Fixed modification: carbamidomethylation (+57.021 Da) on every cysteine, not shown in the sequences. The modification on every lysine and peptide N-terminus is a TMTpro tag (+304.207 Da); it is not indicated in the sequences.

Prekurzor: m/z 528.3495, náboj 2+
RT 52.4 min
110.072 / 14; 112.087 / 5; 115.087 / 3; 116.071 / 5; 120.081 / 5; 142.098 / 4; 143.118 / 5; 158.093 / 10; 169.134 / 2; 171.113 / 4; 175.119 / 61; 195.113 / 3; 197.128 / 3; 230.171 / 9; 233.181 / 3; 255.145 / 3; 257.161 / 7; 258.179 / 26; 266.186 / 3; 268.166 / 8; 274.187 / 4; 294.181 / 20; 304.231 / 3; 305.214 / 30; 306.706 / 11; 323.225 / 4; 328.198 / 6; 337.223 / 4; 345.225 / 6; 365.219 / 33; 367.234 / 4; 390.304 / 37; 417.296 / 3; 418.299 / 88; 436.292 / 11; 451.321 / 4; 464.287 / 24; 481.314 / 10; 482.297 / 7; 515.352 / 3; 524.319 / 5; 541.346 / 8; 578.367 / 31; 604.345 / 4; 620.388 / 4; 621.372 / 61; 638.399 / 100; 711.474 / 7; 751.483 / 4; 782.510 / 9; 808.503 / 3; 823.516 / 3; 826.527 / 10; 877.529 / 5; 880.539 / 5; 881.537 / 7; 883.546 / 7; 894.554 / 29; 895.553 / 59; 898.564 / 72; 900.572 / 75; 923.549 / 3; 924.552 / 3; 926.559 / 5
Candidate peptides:
  IPPVAVR [0.80]
  LPPVAVR [0.20]
The I/L forms fit the peaks equally well.
Observed mass: 1054.684 Da
Peaks accounted for, taking the likeliest candidate:
- 112.087: imm(R-NH3)
- 143.118: VA-CO internal
- 158.093: y1-NH3+
- 169.134: PV-CO internal
- 171.113: VA internal
- 175.119: y1+
- 195.113: PP internal
- 197.128: PV internal
- 257.161: y2-NH3+
- 268.166: PVA internal
- 274.187: y2+
- 294.181: PPV internal
- 305.214: whole tag
- 328.198: y3-NH3+
- 345.225: y3+
- 365.219: PPVA internal
- 367.234: PVAV internal
- 390.304: a1+
- 418.299: b1+
- 464.287: PPVAV internal
- 515.352: b2+
- 524.319: y5-NH3+
- 541.346: y5+
- 621.372: y6-NH3+
- 638.399: y6+
- 711.474: b4+
- 782.510: b5+

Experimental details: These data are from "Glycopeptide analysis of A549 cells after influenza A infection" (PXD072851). Conditions of this sample: organism: Homo sapiens; influenza A virus; strain: A549; material: cells; fraction: F14. The sample was digested using trypsin. Fragmented by HCD.